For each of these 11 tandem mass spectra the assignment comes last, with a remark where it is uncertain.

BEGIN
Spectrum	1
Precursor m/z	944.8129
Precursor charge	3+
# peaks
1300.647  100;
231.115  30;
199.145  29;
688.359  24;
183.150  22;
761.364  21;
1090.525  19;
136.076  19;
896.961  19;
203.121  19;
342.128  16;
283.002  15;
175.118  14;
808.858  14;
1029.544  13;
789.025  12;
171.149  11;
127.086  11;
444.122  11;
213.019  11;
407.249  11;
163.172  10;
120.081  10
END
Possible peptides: {"MVVPLGC[Carbamidomethyl]VYAPIETPC[Carbamidomethyl]IELSSEPLR at M+2": "60%", "something else": "40%"}
Fragment assignments: y11 1300.647; b2 231.115; int. VV 199.145; y6 688.359; b10 1090.525; immonium Y 136.076; a2 203.121; y1 175.118; int. VV-CO 171.149

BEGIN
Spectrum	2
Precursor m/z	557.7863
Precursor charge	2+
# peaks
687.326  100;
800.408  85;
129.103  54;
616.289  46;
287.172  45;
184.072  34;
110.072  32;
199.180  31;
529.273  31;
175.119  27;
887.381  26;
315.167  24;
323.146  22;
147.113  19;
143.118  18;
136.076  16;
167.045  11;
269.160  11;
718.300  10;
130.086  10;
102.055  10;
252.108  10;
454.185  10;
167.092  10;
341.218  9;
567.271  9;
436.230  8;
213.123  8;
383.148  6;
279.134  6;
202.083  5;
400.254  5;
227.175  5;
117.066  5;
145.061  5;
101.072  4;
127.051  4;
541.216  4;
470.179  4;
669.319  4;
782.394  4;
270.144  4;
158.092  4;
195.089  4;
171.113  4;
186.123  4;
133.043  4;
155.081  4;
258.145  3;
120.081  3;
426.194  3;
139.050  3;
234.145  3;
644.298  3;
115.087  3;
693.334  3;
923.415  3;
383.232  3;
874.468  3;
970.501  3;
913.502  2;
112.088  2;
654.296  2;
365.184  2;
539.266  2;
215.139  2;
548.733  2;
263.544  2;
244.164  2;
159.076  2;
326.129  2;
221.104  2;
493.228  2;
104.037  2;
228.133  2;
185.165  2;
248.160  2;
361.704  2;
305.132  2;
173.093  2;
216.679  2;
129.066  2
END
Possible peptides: {"GSGLIAGH[Carbamidomethyl]MSK": "70%", "something else": "30%"}
Fragment assignments: y6 687.326; y7 800.408; y1-H2O 129.103; y5 616.289; a4 287.172; b3-H2O 184.072; immonium H 110.072; int. LI-CO 199.180; y10²⁺ 529.273; b4 315.167; int. AGH[Carbamidomethyl] 323.146; y1 147.113; int. GL-CO 143.118; y1-NH3 130.086; int. GH[Carbamidomethyl] 252.108; int. AGH[Carbamidomethyl]M 454.185; int. IAGH[Carbamidomethyl] 436.230; int. GH[Carbamidomethyl]M 383.148; b3 202.083; int. LI 227.175; a2 117.066; b2 145.061; int. AG-CO 101.072; b2-H2O 127.051; int. GH[Carbamidomethyl]MS 470.179; y6-H2O 669.319; y7-H2O 782.394; int. GL 171.113; int. SGL 258.145; y2 234.145; y8 913.502; y3 365.184; int. H[Carbamidomethyl]M 326.129; int. AG 129.066

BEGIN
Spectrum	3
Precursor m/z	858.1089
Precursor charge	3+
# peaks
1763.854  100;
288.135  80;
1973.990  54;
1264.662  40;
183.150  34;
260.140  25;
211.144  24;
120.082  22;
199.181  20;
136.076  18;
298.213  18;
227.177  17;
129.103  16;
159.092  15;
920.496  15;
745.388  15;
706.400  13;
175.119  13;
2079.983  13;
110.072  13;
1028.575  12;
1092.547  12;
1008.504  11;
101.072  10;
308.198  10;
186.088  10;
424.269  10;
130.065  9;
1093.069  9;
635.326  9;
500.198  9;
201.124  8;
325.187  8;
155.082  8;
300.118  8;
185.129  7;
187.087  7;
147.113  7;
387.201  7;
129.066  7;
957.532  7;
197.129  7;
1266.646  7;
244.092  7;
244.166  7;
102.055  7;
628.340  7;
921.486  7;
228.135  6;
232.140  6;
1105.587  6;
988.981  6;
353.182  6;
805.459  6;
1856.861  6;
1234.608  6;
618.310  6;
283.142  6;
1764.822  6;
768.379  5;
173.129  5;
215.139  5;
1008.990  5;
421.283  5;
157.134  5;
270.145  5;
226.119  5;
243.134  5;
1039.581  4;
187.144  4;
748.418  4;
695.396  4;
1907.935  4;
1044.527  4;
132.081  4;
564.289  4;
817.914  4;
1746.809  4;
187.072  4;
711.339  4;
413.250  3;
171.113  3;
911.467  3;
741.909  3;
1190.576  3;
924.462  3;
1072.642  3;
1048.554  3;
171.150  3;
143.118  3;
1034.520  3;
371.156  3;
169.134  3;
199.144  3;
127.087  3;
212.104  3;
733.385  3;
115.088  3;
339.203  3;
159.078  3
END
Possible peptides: {"TWVPLPLPSDAEPVNC[Carbamidomethyl]VHNIVGR at M+2": "75%", "something else": "25%"}
Fragment assignments: y16 1763.854; b2 288.135; y18 1973.990; y11 1264.662; a2 260.140; immonium W 159.092; y1 175.119; immonium H 110.072; int. PLP 308.198; int. PSDAE 500.198; int. PSD 300.118; b3 387.201; immonium E 102.055; y2 232.140; int. PLPL 421.283; y6 695.396; int. PSDA 371.156

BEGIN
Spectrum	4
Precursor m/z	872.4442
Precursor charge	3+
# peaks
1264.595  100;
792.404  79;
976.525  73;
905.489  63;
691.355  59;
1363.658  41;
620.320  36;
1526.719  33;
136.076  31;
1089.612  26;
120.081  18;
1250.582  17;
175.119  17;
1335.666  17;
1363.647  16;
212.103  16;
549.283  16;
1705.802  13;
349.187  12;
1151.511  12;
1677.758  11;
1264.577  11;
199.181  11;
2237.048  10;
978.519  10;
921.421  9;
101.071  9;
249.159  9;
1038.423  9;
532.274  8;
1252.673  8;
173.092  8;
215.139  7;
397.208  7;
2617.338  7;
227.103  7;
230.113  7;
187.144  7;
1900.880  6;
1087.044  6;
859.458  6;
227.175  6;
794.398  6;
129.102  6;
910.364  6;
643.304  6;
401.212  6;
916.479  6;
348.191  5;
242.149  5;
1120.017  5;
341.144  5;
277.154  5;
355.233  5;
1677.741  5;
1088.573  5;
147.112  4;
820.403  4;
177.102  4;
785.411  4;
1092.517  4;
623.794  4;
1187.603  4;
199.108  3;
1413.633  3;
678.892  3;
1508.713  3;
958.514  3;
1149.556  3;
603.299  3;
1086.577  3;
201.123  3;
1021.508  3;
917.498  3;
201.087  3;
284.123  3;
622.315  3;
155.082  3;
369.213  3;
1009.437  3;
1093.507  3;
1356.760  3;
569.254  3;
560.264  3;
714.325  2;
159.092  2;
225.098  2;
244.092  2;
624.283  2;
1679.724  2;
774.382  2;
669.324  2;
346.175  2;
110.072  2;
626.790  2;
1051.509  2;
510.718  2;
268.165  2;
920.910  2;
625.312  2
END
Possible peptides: {"ILQ[Deamidated]SAQHNQQDVYIALTAAC[Carbamidomethyl]TLR": "25%", "ILQSAQHN[Deamidated]QQDVYIALTAAC[Carbamidomethyl]TLR": "25%", "ILQSAQ[Deamidated]HNQQDVYIALTAAC[Carbamidomethyl]TLR": "20%", "ILQSAQHNQ[Deamidated]QDVYIALTAAC[Carbamidomethyl]TLR": "10%", "something else": "20%"}
Fragment assignments for the first candidate: b11 1264.595; y7 792.404; y9 976.525; y8 905.489; y6 691.355; b12 1363.658; y5 620.320; b13 1526.719; immonium Y 136.076; y10 1089.612; y1 175.119; a12 1335.666; y4 549.283; a2 199.181; immonium Q 101.071; int. YI-CO 249.159; y11 1252.673; int. TA 173.092; int. LT 215.139; int. LT-CO 187.144; y19²⁺ 1087.044; b2 227.175; int. YIA 348.191; int. YI 277.154; b14²⁺ 820.403; b11-H2O²⁺ 623.794; b13-H2O 1508.713; y9-H2O 958.514; b10 1149.556; y5-NH3 603.299; b9 1021.508; int. TA-H2O 155.082; int. QD 244.092; b11-NH3²⁺ 624.283; y7-H2O 774.382; immonium H 110.072; b6-NH3 625.312

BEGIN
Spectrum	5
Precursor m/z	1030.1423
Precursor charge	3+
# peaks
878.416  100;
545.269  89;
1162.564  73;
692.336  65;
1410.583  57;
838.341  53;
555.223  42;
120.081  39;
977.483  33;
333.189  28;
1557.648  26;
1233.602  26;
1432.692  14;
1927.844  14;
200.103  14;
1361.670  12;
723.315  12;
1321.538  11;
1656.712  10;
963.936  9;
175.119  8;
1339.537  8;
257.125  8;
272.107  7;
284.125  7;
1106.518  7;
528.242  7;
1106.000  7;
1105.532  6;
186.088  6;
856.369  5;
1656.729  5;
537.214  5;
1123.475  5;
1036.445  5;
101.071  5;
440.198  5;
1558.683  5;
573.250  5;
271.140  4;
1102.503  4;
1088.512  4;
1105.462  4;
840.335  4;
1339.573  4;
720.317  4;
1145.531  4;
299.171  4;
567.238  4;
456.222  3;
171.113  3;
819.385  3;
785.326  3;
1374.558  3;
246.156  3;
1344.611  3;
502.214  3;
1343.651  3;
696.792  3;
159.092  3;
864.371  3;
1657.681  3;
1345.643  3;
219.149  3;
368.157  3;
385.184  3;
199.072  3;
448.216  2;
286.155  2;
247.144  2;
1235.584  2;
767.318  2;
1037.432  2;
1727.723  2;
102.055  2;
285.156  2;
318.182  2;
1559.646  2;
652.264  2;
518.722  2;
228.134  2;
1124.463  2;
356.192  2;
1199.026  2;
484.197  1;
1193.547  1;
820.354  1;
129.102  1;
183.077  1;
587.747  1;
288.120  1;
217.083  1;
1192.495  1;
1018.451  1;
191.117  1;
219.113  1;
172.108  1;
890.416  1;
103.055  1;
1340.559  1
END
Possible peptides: {"C[Pyro-carbamidomethyl]KPADPADPTSSEAFVAQAGQVWFPDSAR": "75%", "something else": "25%"}
Fragment assignments: y7 878.416; y5 545.269; y10 1162.564; y6 692.336; b14 1410.583; b8 838.341; b5 555.223; immonium F 120.081; y8 977.483; y3 333.189; b15 1557.648; y11 1233.602; y13 1432.692; int. AQ 200.103; y12 1361.670; b7 723.315; b13-H2O 1321.538; b19²⁺ 963.936; y1 175.119; b13 1339.537; int. QAG 257.125; b2 272.107; int. PAD 284.125; y5-NH3 528.242; b22²⁺ 1106.000; y9 1105.532; int. GQ 186.088; b16 1656.729; b5-H2O 537.214; b11 1123.475; b10 1036.445; immonium Q 101.071; b4 440.198; int. PTSSEA 573.250; int. AQA 271.140; y9-NH3 1088.512; b11-H2O 1105.462; y10-NH3 1145.531; int. VAQ 299.171; int. PADPAD 567.238; int. VA 171.113; y2 246.156; int. PTSSE 502.214; y12-H2O 1343.651; b14-H2O²⁺ 696.792; immonium W 159.092; b17²⁺ 864.371; int. FV-CO 219.149; int. QAGQ 385.184; int. SE-H2O 199.072; y4 448.216; int. VW 286.155; int. FV 247.144; immonium E 102.055; int. GQV 285.156; int. AFV 318.182; b10²⁺ 518.722; int. QV 228.134; int. AGQV 356.192; b16-NH3²⁺ 820.354; int. SEA 288.120; int. SE 217.083; b12-H2O 1192.495; int. AF-CO 191.117; int. AF 219.113; int. AQ-CO 172.108

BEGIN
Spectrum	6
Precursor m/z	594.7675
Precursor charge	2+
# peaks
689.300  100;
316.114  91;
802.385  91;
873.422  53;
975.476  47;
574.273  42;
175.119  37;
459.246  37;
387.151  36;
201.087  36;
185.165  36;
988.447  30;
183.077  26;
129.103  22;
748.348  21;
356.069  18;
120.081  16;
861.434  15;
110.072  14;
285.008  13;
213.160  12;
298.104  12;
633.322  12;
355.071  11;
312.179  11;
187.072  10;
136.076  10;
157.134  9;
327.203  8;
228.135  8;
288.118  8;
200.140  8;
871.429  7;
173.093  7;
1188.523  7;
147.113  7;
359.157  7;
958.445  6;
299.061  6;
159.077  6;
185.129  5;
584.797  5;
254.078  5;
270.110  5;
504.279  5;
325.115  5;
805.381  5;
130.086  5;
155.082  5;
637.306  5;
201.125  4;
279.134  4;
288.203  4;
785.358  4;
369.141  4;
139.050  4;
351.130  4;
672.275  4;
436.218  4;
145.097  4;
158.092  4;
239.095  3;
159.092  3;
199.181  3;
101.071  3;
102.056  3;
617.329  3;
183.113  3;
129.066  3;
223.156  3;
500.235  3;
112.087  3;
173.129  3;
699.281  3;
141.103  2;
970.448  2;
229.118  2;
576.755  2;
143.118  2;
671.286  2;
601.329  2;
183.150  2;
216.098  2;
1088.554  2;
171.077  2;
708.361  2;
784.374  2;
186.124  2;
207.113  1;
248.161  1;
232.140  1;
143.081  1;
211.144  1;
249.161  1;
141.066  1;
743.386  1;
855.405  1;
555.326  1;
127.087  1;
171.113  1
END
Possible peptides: {"[Formyl]-TADALDDFHR": "75%", "T[Formyl]ADALDDFHR": "10%"}
Protein's organism: Trypanosoma brucei
Fragment assignments for the first candidate: y5 689.300; b3 316.114; y6 802.385; y7 873.422; y4 574.273; y1 175.119; y3 459.246; b4 387.151; b2 201.087; y8 988.447; b2-H2O 183.077; immonium F 120.081; immonium H 110.072; b3-H2O 298.104; y2 312.179; int. AD 187.072; int. AL-CO 157.134; a3 288.118; a2 173.093; precursor 1188.523; a4 359.157; int. AD-CO 159.077; int. AL 185.129; int. LD-CO 201.125; y6-NH3 785.358; b4-H2O 369.141; y5-NH3 672.275; y1-NH3 158.092; a1 102.056; b5 500.235; immonium R-NH3 112.087; int. LD 229.118; y5-H2O 671.286; y6-H2O 784.374; y7-H2O 855.405

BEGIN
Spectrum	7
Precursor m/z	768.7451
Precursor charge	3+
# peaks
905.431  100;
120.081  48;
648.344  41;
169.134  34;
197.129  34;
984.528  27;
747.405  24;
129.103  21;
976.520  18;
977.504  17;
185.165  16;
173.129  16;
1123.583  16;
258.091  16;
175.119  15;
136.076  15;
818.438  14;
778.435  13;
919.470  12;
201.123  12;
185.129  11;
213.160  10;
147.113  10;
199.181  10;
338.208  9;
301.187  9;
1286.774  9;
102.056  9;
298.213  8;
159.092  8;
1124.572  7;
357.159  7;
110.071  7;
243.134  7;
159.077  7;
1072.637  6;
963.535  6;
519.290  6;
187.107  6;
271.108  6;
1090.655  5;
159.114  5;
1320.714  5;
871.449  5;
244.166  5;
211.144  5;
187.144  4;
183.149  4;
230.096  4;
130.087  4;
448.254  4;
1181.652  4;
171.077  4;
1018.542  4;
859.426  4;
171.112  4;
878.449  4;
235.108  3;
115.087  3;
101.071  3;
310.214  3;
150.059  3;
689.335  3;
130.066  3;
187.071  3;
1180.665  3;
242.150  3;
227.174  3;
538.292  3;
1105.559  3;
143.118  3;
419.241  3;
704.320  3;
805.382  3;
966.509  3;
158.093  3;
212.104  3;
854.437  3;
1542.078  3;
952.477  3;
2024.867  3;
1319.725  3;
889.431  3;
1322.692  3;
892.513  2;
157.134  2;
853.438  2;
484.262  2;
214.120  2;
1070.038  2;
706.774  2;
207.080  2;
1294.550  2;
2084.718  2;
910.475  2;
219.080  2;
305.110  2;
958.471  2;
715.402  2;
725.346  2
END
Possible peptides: {"KLPC[Carbamidomethyl]VWSIPVFGTAVEAFGPK at M+1": "99%"}
Protein's organism: Trypanosoma brucei
Fragment assignments: immonium F 120.081; y6 648.344; b8 984.528; y7 747.405; y1-H2O 129.103; y10 976.520; y11 1123.583; y8 818.438; b17-H2O²⁺ 919.470; y1 147.113; y3 301.187; immonium E 102.056; immonium W 159.092; int. PC[Carbamidomethyl]V 357.159; y5 519.290; b7 871.449; y2 244.166; y1-NH3 130.087; y4 448.254; int. IPV 310.214; b10 1180.665; y11-H2O 1105.559; b8-H2O 966.509; b7-NH3 854.437; y13 1319.725; y16²⁺ 853.438; b8-NH3²⁺ 484.262; b20-H2O²⁺ 1070.038

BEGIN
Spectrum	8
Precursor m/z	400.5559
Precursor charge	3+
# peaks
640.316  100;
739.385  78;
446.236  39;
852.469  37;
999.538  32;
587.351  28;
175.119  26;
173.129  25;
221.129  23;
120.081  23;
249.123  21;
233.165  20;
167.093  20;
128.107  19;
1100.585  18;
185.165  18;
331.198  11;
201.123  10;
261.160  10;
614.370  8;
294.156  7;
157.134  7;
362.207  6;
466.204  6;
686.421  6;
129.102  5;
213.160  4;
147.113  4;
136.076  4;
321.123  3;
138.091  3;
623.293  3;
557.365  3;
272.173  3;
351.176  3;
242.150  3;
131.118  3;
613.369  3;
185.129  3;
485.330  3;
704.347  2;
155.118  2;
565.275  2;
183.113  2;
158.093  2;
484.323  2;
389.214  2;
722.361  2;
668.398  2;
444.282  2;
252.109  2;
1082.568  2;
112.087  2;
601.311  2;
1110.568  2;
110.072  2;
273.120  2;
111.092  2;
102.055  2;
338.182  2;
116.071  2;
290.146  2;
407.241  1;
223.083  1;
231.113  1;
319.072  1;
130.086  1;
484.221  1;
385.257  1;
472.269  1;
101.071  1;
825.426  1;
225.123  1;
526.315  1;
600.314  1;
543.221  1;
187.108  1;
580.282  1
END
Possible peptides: {"VTFIVH[Carbamidomethyl]GVDR": "75%", "something else": "25%"}
Fragment assignments: y5 640.316; y6 739.385; y4 446.236; y7 852.469; y8 999.538; y1 175.119; a2 173.129; int. TF-CO 221.129; immonium F 120.081; int. TF 249.123; int. FI-CO 233.165; y9 1100.585; int. IV-CO 185.165; b2 201.123; int. FI 261.160; int. VH[Carbamidomethyl] 294.156; int. TFI 362.207; int. H[Carbamidomethyl]GVD 466.204; int. IV 213.160; y5-NH3 623.293; int. VH[Carbamidomethyl]G 351.176; b2-H2O 183.113; y1-NH3 158.093; y3 389.214; y6-NH3 722.361; int. H[Carbamidomethyl]G 252.109; y9-H2O 1082.568; immonium R-NH3 112.087; immonium H 110.072; y2-NH3 273.120; y2 290.146; int. IVH[Carbamidomethyl] 407.241; int. TF-H2O 231.113

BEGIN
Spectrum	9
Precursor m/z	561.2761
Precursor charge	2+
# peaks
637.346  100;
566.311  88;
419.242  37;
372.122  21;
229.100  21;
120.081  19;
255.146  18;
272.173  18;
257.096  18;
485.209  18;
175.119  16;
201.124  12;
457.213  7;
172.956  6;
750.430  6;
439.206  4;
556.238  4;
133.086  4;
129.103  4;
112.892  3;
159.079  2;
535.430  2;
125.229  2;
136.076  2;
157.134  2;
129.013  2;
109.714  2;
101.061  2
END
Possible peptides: {"C[Pyro-carbamidomethyl]LDLAFFPR": "75%", "something else": "25%"}
Fragment assignments: y5 637.346; y4 566.311; y3 419.242; b3 372.122; a2 229.100; immonium F 120.081; y2-NH3 255.146; y2 272.173; b2 257.096; b4 485.209; y1 175.119; a4 457.213; y6 750.430; b5 556.238

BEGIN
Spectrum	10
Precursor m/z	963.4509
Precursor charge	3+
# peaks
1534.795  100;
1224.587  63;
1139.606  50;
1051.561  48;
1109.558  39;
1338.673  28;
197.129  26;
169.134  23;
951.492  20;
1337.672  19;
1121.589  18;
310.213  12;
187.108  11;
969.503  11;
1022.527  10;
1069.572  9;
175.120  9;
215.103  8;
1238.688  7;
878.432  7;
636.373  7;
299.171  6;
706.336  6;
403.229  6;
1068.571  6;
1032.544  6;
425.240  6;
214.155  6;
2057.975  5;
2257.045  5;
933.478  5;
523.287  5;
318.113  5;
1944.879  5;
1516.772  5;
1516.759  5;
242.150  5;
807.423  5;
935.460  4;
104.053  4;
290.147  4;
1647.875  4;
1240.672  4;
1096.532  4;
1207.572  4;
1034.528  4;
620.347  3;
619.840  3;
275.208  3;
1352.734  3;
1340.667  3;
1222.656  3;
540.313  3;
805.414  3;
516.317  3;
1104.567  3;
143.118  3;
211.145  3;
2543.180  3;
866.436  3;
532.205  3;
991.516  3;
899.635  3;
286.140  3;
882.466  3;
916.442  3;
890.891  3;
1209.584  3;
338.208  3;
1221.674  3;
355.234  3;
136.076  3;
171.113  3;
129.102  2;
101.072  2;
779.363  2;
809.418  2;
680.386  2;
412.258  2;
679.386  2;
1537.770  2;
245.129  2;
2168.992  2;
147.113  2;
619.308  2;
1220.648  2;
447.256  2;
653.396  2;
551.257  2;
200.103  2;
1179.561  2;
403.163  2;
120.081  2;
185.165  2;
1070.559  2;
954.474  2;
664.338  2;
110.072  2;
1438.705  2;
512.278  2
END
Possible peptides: {"DVMGEVAQLSQFDEELYQVSGDGDKK at M+1": "90%"}
Protein's organism: Trypanosoma brucei
Fragment assignments: y12 1338.673; a2 187.108; b2 215.103; y7 706.336; y18 2057.975; y20 2257.045; y9 933.478; y17 1944.879; immonium M 104.053; y10 1096.532; y2 275.208; y8 805.414; b5 532.205; y9-NH3 916.442; immonium Y 136.076; y1-H2O 129.102; immonium Q 101.072; y19-NH3 2168.992; y1 147.113; y6 619.308; y4 447.256; b4 403.163; immonium F 120.081

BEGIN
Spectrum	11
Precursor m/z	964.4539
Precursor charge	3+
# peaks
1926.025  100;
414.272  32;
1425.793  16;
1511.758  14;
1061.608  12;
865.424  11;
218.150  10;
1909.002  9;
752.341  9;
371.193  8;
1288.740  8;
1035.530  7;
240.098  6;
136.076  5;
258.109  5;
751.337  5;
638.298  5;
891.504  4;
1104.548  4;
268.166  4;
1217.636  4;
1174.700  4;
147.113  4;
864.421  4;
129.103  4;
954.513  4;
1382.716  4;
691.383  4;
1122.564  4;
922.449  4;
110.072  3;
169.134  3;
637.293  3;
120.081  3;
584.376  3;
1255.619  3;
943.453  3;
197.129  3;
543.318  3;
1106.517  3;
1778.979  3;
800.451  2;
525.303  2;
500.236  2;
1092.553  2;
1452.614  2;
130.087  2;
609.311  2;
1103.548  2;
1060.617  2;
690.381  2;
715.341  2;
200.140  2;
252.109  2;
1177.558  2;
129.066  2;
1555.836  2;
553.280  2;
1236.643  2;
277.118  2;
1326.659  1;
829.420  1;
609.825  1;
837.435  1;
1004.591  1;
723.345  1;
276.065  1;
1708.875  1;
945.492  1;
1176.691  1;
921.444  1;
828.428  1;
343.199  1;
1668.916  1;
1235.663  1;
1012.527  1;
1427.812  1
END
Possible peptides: unknown

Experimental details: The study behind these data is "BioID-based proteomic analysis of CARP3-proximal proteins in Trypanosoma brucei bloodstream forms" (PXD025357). Derived from Trypanosoma brucei. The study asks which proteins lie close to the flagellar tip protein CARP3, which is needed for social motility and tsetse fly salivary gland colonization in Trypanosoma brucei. Digestion enzyme: trypsin. Acquisition was done on Q Exactive. Peaks come from MaxQuant's processed lists, in which most multiply charged fragments are given as 1+.